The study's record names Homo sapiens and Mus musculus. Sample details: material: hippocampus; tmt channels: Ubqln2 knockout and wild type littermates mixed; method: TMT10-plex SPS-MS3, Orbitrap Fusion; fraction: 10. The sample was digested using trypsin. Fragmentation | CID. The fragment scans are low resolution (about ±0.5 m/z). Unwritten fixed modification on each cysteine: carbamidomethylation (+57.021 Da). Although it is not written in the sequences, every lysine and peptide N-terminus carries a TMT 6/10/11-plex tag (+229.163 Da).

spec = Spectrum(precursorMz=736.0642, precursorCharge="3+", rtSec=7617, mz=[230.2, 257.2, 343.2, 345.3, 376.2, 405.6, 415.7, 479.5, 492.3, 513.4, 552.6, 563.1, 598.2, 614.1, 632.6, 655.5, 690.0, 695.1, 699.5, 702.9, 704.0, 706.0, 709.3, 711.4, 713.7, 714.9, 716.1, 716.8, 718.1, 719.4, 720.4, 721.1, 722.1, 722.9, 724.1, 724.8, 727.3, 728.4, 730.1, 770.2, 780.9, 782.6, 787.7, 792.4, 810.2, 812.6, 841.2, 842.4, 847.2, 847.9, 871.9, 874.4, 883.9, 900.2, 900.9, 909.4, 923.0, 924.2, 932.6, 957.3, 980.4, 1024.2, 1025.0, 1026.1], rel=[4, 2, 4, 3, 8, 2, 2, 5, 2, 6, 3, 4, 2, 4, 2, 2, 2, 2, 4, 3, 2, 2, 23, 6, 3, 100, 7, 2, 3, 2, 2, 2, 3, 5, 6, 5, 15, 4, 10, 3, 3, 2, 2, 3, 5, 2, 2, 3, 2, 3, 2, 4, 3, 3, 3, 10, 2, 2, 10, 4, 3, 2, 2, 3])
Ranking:
1. LPAAEVM[Oxidation]FCTLNTHK | 99%
Modified residues: oxidation on M7
Theoretical neutral mass: 2205.1692 Da
Precursor error: +0.7 ppm
Explained intensity: 14%
Protein: PDZ domain-containing protein GIPC1 (Gipc1, Q9Z0G0)
Measured neutral mass: 2205.171 Da
Peak annotations:
y1: 376.2
y2: 513.4
y13^2+: 883.9
y14^2+: 932.6
b1: 343.2
b7: 957.3
b6-18: 792.4
precursor-18^3+: 730.1